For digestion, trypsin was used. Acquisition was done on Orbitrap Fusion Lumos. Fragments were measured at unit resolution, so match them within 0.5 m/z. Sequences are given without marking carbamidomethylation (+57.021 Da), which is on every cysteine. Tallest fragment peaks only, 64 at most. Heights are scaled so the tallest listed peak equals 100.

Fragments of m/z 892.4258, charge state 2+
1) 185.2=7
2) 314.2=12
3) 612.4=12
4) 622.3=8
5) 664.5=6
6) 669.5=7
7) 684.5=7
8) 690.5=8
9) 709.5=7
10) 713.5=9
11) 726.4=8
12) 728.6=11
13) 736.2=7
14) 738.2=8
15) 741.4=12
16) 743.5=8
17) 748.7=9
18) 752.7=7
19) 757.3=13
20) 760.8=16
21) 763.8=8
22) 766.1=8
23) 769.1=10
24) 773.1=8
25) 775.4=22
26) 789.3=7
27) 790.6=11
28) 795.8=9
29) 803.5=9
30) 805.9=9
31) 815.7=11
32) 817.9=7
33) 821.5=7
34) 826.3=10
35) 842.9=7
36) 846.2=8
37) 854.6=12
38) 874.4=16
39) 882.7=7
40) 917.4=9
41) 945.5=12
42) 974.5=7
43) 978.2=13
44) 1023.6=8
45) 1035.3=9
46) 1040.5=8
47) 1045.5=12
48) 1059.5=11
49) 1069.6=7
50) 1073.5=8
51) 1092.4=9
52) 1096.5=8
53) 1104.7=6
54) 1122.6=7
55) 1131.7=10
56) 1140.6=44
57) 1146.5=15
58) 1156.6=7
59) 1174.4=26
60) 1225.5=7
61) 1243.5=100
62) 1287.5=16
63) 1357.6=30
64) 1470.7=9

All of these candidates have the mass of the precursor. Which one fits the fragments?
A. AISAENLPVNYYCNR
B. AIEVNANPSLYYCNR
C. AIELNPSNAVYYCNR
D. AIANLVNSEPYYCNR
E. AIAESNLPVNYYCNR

Result: C, AIELNPSNAVYYCNR. Matched b and y fragment ions: 4 for A, 6 for B, 13 for C, 3 for D and 3 for E.

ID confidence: 0.99
Peak identities:
185.2,b2
314.2,b3
612.4,y4
622.3,y10++
736.2,y12++
757.3,y5-H2O
775.4,y5
821.5,b8-H2O
874.4,y6
945.5,y7
1059.5,y8
1146.5,y9
1225.5,y10-H2O
1243.5,y10
1357.6,y11
1470.7,y12